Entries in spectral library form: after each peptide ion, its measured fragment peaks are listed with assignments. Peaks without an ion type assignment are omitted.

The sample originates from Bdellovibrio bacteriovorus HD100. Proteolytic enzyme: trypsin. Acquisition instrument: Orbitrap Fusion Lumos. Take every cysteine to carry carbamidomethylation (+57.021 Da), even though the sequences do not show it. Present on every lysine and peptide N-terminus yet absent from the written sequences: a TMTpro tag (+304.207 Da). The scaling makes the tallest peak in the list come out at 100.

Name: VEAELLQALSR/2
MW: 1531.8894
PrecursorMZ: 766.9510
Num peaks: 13
305.2145 27 tag ion
376.2874 22 a(1)
404.2825 56 b(1)
446.2714 22 y(4)
533.3266 28 b(2)
687.4169 19 y(6)
733.4039 100 b(4)
757.9411 32 precursor-H2O++
800.4930 48 y(7)
846.4884 54 b(5)
959.5731 54 b(6)
1000.5768 61 y(9)
1129.6145 82 y(10)
Match probability: 99%

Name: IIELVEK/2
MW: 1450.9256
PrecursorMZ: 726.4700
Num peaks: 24
243.1328 4 internal IE
305.2138 31 tag ion
356.2189 5 internal IEL
390.3031 38 a(1)
418.2982 100 b(1)
451.3195 49 y(1)
503.3878 5 a(2)
531.3819 42 b(2)
562.3519 5 y(2)-H2O
580.3618 58 y(2)
632.4294 7 a(3)
660.4247 71 b(3)
679.4301 41 y(3)
717.4639 7 precursor-H2O++
745.5139 8 a(4)
773.5081 72 b(4)
792.5143 36 y(4)
844.5840 4 a(5)
872.5764 49 b(5)
903.5464 4 y(5)-H2O
921.5543 34 y(5)
973.6273 2 a(6)
1001.6184 36 b(6)
1034.6399 54 y(6)
Match probability: 98%

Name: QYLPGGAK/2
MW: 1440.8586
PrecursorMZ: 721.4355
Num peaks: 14
305.2137 20 tag ion
405.2808 7 a(1)
433.2724 35 b(1)
451.3190 31 y(1)
522.3604 4 y(2)
568.3395 10 a(2)
579.3815 4 y(3)
596.3353 49 b(2)
636.4056 7 y(4)
681.4277 13 a(3)
709.4194 57 b(3)
733.4518 100 y(5)
846.5352 13 y(6)
1009.5945 11 y(7)
Match probability: 99%

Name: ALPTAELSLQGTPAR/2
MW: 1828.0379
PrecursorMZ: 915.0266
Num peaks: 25
305.2159 7 tag ion
326.1820 8 y(3)-NH3
343.2082 6 y(3)
348.2564 11 a(1)
376.2514 66 b(1)
444.2586 7 y(4)
461.3413 10 a(2)
489.3357 63 b(2)
501.2789 5 y(5)
629.3364 3 y(6)
687.4387 4 b(4)
742.4180 6 y(7)
829.4531 7 y(8)
887.5186 7 b(6)
906.0212 13 precursor-H2O++
942.5317 15 y(9)
1000.5977 4 b(7)
1069.6261 3 b(8)-H2O
1087.6348 5 b(8)
1142.6176 5 y(11)
1243.6627 6 y(12)
1322.7115 3 y(13)-H2O
1340.7146 100 y(13)
1385.7976 3 b(11)
1453.7987 27 y(14)
Match probability: 99%